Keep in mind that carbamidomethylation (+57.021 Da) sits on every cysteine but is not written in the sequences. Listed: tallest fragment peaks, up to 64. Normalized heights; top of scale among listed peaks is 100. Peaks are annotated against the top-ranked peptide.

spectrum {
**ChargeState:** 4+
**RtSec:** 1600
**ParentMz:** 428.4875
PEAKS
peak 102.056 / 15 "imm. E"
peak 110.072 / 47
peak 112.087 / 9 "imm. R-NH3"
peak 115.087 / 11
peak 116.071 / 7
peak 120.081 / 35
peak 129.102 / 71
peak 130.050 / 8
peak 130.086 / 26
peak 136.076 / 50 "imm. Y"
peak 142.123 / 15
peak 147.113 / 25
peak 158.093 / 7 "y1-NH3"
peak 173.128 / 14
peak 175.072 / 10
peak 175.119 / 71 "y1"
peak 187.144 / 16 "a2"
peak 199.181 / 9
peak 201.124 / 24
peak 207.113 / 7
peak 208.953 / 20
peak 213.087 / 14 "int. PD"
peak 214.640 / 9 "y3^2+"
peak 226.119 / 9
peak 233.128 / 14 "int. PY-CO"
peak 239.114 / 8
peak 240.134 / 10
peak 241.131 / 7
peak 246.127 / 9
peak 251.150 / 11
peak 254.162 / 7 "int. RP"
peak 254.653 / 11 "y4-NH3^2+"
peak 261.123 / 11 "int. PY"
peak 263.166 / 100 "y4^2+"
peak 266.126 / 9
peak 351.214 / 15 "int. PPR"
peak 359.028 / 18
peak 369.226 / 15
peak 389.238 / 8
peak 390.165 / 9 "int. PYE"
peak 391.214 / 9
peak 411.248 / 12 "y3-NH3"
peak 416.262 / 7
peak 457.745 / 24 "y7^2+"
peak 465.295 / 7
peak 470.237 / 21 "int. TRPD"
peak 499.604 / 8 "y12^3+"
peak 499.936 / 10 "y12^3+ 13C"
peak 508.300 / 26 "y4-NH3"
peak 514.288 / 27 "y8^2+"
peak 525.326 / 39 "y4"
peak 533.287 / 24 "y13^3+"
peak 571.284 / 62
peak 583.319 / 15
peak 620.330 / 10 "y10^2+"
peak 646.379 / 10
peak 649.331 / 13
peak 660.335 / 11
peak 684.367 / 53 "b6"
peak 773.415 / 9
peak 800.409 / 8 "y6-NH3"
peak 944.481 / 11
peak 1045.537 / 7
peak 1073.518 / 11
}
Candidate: ITTRPDLPYEPPRR (0.99)
Monoisotopic mass: 1709.9213 Da; Precursor error: -0.2 ppm; Organism: Homo sapiens; Neutral mass: 1709.921 Da; Order not fixed by the main ion series: T3-R4, P5-D6, P8-E10, P12-R13

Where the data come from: The sample was obtained from Homo sapiens. Sample conditions: strain: HUVEC (primary human umbilical vein endothelial cells); material: endothelial cells; treatment: interleukin 1-beta; extract: cytoplasmic fraction; method: Q Exactive, data-dependent acquisition, label-free. The digestion used trypsin. The technique used to fragment the peptides was HCD.